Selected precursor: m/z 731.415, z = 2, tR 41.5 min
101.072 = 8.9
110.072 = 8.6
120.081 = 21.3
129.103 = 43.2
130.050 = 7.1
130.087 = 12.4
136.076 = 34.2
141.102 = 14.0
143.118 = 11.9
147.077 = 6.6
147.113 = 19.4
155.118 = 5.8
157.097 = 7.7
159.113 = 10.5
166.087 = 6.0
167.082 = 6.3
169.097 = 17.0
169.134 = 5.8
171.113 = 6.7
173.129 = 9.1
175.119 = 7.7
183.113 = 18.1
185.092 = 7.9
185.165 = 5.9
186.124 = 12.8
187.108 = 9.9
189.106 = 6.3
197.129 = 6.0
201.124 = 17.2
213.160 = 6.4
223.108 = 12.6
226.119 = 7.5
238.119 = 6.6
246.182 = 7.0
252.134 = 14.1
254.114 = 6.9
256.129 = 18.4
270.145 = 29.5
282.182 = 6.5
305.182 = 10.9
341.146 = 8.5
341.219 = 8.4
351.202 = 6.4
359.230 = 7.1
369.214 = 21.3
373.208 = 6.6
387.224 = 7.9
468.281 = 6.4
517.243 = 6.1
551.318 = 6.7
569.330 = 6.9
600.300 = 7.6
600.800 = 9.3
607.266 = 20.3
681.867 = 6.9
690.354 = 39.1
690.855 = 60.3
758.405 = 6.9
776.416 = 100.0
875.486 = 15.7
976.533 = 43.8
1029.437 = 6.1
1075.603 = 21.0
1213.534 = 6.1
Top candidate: LSSVVTVPSSSLGTK
Match probability: 0.99
Other contenders: none found
Chemical formula: C63H112N16O23 | Explained intensity: 44% | Backbone bonds with an ion: 7 of 14 | From protein: Immunoglobulin heavy constant gamma 4 (IGHG4, P01861) | Protein's organism: Homo sapiens | Observed mass: 1460.815 Da | Order taken from the database: L1-S2, S3-V4, P8-L12, G13-T14
Assigned peaks:
- 129.103: y1-H2O
- 130.087: y1-NH3
- 147.113: y1
- 173.129: a2
- 183.113: b2-H2O
- 201.124: b2
- 270.145: b3-H2O
- 305.182: y3
- 359.230: a4
- 369.214: b4-H2O
- 373.208: int(SSVV)
- 387.224: b4
- 468.281: b5-H2O
- 569.330: b6-H2O
- 758.405: y8-H2O
- 776.416: y8
- 875.486: y9
- 976.533: y10
- 1075.603: y11

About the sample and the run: Source organism: Homo sapiens. Sample conditions: material: plasma; extract: strong anion exchange eluate, 1.6 M NaCl, chondroitinase ABC; method: Q Exactive, HCD. How were the ions fragmented? By HCD.